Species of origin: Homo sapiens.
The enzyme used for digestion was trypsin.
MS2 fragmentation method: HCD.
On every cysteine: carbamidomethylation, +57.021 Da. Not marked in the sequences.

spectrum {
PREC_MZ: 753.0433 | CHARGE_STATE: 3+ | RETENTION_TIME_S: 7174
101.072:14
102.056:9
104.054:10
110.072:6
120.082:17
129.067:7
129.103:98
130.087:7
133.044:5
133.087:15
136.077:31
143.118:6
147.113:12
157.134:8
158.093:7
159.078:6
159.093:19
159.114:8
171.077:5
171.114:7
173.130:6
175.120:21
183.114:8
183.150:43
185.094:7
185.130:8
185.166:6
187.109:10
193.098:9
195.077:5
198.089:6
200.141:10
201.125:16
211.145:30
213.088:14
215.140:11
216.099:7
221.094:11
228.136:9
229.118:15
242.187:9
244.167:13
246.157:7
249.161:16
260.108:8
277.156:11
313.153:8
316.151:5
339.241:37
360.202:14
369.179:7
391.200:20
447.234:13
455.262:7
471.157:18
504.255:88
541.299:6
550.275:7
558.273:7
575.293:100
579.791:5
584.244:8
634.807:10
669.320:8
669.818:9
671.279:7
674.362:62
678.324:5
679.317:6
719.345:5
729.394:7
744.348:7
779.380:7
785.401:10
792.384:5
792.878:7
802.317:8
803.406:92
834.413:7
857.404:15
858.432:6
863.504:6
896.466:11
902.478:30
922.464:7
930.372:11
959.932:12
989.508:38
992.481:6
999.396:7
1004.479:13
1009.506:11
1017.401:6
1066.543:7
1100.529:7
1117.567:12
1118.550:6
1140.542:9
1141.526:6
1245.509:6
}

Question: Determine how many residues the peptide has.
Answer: Residues: 22.

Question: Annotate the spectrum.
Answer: y1+ at 175.120 | y2+ at 246.157 | y4+ at 360.202 | y5+ at 447.234 | y6+ at 504.255 | y7+ at 575.293 | y8+ at 674.362 | y9+ at 803.406 | y10+ at 902.478 | y11+ at 989.508 | y12+ at 1118.550 | y19++ at 959.932 | b2+ at 211.145 | b3+ at 339.241 | b11++ at 634.807 | b12++ at 678.324 | b14++ at 792.384 | y1-NH3+ at 158.093 | y9-H2O+ at 785.401 | b12-H2O++ at 669.320 | b12-NH3++ at 669.818 | b13-NH3++ at 719.345 | a2+ at 183.150 | internal AG-CO at 101.072 | internal AG at 129.067 | internal VA-CO at 143.118 | internal SV-CO at 159.114 | internal VA at 171.114 | internal LS-CO at 173.130 | internal LS-H2O at 183.114 | internal SV at 187.109 | internal AGS-H2O at 198.089 | internal LS at 201.125 | internal AGS at 216.099 | internal VAG at 228.136 | internal DL at 229.118 | internal LK at 242.187 | internal DLS at 316.151 | E immonium at 102.056 | M immonium at 104.054 | C(cam) immonium at 133.044

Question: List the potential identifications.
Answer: PLKPPCDLSMQ(deam)SVEVAGSGGAR (0.99)

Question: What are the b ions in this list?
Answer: b2, b3, b11, b12 and b14.

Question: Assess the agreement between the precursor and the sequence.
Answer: The error is +8.9 ppm, given a calculated m/z of 753.0366.

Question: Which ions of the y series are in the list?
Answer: y1, y2, y4, y5, y6, y7, y8, y9, y10, y11, y12 and y19.